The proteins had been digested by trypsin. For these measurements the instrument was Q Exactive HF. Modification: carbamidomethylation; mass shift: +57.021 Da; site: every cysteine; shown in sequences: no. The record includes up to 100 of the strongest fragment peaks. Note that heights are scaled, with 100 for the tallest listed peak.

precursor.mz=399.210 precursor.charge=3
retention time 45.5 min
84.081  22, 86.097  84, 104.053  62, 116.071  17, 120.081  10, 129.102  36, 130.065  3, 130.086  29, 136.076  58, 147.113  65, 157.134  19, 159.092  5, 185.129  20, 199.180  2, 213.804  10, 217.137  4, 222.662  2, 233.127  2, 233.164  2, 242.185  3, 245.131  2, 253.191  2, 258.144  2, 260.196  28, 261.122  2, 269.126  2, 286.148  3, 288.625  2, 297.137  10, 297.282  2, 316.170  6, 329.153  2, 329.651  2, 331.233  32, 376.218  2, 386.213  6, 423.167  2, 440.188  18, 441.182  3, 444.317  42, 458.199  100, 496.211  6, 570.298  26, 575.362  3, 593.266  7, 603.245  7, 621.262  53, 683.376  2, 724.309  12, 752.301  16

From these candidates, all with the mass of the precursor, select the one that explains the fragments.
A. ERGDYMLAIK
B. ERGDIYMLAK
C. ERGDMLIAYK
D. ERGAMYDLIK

The answer is ERGDYMLAIK, option A.

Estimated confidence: confident
Explained peaks: 84.081 -> immonium K-NH3, 86.097 -> immonium L/I, 104.053 -> immonium M, 129.102 -> y1-H2O, 130.086 -> y1-NH3, 136.076 -> immonium Y, 147.113 -> y1, 157.134 -> int. LA-CO, 185.129 -> int. LA, 217.137 -> int. ML-CO, 222.662 -> y4++, 242.185 -> y2-H2O, 245.131 -> int. ML, 260.196 -> y2, 269.126 -> b2-NH3, 286.148 -> b2, 316.170 -> int. MLA, 329.153 -> int. RGD, 331.233 -> y3, 440.188 -> b4-H2O, 444.317 -> y4, 458.199 -> b4, 575.362 -> y5, 593.266 -> a5, 603.245 -> b5-H2O, 621.262 -> b5, 724.309 -> a6, 752.301 -> b6